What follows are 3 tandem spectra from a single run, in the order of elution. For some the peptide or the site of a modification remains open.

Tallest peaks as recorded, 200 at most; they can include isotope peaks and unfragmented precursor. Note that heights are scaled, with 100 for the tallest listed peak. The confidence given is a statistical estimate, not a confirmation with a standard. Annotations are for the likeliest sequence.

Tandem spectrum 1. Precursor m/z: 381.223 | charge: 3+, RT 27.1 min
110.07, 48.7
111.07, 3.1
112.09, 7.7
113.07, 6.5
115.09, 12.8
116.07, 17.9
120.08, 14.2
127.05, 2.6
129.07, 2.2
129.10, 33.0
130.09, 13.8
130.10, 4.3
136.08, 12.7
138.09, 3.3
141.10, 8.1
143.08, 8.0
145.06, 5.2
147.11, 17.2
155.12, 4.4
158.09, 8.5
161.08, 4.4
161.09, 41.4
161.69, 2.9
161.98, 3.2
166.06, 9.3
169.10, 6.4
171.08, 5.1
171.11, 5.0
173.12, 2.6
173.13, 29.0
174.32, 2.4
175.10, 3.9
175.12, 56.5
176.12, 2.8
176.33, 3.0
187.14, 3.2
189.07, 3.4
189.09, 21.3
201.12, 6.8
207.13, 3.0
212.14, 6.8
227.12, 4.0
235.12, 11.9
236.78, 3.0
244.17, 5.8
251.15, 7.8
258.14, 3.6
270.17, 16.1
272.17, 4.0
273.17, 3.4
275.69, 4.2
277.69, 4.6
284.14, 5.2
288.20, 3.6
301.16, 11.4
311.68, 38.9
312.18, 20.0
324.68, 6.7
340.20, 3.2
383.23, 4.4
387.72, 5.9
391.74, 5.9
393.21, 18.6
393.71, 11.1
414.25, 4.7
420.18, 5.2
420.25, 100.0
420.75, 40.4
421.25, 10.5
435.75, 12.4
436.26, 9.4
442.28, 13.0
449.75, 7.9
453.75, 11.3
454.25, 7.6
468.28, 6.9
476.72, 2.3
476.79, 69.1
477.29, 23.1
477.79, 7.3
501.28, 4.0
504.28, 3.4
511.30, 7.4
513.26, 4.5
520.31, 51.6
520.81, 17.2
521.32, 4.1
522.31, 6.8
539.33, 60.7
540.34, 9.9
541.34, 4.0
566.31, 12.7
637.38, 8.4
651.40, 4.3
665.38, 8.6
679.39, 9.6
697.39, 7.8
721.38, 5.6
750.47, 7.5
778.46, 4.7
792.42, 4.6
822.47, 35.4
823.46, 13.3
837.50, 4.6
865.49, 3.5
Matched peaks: 112.09 [imm(R-NH3)], 127.05 [internal GS-H2O], 141.10 [internal PA-CO], 145.06 [internal GS], 158.09 [y1-NH3], 161.09 [a2], 169.10 [internal PA], 171.08 [b2-H2O], 171.11 [internal IG], 173.12 [y3++], 173.13 [internal SI-CO], 175.12 [y1], 176.12 [y1 isotope], 189.09 [b2], 201.12 [internal SI], 258.14 [internal SIG], 270.17 [y5++], 301.16 [internal GSR], 383.23 [y7-NH3++], 391.74 [y7++], 420.25 [y8++], 420.75 [y8++ isotope], 421.25 [y8++ 2nd isotope], 442.28 [y4], 468.28 [y9-NH3++], 476.79 [y9++], 477.29 [y9++ isotope], 477.79 [y9++ 2nd isotope], 511.30 [y10-H2O++], 520.31 [y10++], 520.81 [y10++ isotope], 521.32 [y10++ 2nd isotope], 522.31 [y5-NH3], 539.33 [y5], 540.34 [y5 isotope], 541.34 [y5 2nd isotope], 822.47 [y8-NH3], 823.46 [y8-NH3 isotope]
Candidate: TSIGSRPPAVR picked at isotope +1 (prob. 99%)
Chemical formula: C48H85N17O15
Calculated mass: 1139.6411 Da
Backbone bonds with an ion: 8 of 10
From protein: FSD1-like protein isoform X1 (FSD1L, A0A6J2EPE5)
Neutral mass: 1140.647 Da (M+1 peak)

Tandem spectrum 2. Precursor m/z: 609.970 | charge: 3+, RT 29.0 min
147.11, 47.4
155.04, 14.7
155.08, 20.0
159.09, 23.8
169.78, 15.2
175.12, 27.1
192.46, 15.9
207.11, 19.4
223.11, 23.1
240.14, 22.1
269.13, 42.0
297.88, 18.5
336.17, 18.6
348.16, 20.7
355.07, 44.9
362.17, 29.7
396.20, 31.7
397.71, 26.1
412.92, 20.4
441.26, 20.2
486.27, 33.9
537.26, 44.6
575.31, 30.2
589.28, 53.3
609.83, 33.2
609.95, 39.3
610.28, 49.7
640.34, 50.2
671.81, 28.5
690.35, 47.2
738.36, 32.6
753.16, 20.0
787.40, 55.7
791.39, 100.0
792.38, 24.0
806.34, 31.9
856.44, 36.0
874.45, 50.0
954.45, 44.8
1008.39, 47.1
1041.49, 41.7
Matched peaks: 147.11 [y1], 155.08 [internal PG], 396.20 [y7++], 486.27 [b5], 575.31 [y5], 640.34 [b7], 671.81 [y12++], 690.35 [y6], 787.40 [b8], 791.39 [y7], 792.38 [y7 isotope], 856.44 [b9-H2O], 954.45 [y8], 1041.49 [y9]
Candidate: KTGQAPGFSYTDANKN[+0.9840]K (prob. 70%); else KTGQAPGFSYTDAN[+0.9840]KNK (prob. 10%); else none of these (prob. 20%)
The site of the modification is ambiguous.
Neutral mass: 1826.888 Da

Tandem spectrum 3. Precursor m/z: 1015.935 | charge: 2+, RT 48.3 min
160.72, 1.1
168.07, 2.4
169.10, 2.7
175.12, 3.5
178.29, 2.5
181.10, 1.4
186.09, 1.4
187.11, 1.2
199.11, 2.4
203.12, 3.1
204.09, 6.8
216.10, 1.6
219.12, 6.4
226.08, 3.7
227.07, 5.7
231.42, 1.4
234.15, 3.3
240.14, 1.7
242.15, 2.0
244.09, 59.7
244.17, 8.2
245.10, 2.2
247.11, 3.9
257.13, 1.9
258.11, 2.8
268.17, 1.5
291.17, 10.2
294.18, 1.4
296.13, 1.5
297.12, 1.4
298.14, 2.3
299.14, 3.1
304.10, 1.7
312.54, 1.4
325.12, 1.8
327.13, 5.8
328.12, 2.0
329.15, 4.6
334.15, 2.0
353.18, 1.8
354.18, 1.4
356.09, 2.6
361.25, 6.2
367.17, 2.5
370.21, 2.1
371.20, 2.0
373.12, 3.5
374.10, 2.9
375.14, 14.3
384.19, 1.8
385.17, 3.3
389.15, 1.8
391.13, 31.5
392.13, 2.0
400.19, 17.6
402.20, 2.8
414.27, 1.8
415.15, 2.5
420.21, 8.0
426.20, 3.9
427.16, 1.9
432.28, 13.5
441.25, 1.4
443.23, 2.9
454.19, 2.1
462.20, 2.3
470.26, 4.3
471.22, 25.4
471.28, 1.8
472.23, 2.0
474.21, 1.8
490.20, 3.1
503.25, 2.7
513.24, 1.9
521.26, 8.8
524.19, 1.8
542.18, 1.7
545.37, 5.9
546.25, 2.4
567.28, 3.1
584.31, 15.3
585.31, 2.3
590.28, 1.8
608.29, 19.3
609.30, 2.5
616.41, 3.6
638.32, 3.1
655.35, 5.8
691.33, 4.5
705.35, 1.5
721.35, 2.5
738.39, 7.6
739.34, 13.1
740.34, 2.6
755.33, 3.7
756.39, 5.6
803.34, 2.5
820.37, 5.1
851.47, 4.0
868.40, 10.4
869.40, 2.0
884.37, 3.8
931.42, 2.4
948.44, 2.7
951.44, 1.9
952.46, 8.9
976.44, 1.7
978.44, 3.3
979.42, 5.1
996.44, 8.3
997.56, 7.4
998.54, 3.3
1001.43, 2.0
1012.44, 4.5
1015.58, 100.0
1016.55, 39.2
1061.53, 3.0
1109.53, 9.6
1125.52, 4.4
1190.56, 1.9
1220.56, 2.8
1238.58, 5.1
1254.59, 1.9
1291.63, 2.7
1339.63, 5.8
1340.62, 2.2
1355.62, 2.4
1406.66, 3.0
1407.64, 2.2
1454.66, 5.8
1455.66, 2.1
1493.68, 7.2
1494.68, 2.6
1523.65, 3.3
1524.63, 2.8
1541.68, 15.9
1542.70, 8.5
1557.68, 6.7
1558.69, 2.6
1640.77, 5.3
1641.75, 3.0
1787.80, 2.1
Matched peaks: 169.10 [internal VS-H2O], 187.11 [internal VS], 216.10 [a2], 219.12 [internal M[+15.9949]V-CO], 226.08 [b2-H2O], 227.07 [b2-NH3], 234.15 [y2], 242.15 [internal LQ], 244.09 [b2], 245.10 [b2 isotope], 247.11 [internal M[+15.9949]V], 258.11 [internal QE], 291.17 [y3], 327.13 [b3-CH4SO], 334.15 [internal M[+15.9949]VS], 353.18 [internal ELQ-H2O], 371.20 [internal ELQ], 373.12 [b3-H2O], 374.10 [b3-NH3], 389.15 [internal QEM], 391.13 [b3], 392.13 [b3 isotope], 402.20 [y4-H2O], 420.21 [y4], 426.20 [b4-CH4SO], 462.20 [a4], 490.20 [b4], 503.25 [y5-H2O], 521.26 [y5], 546.25 [y10-H2O++], 590.28 [y6-H2O], 608.29 [y6], 609.30 [y6 isotope], 739.34 [y7], 868.40 [y8], 869.40 [y8 isotope], 978.44 [y9-H2O], 979.42 [y9-NH3], 996.44 [y9], 1109.53 [y10], 1220.56 [y11-H2O], 1238.58 [y11], 1339.63 [y12], 1454.66 [y13], 1523.65 [y14-H2O], 1524.63 [y14-NH3], 1541.68 [y14], 1542.70 [y14 isotope], 1640.77 [y15], 1787.80 [y16]
Candidate: DQM[+15.9949]VSDTELQEMSTEGSK (prob. 99%)
Chemical formula: C79H131N21O37S2
Calculated mass: 2029.8456 Da
Backbone bonds with an ion: 15 of 17
From protein: Clusterin (CLU, A0A6J2DAG9)
Neutral mass: 2029.855 Da
Termini: one end was not made by the enzyme

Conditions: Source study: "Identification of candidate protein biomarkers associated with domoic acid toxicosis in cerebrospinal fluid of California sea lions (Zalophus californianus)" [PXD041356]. Organism(s): Zalophus californianus. Proteolysis was carried out with trypsin. Data acquired on Orbitrap Fusion Lumos.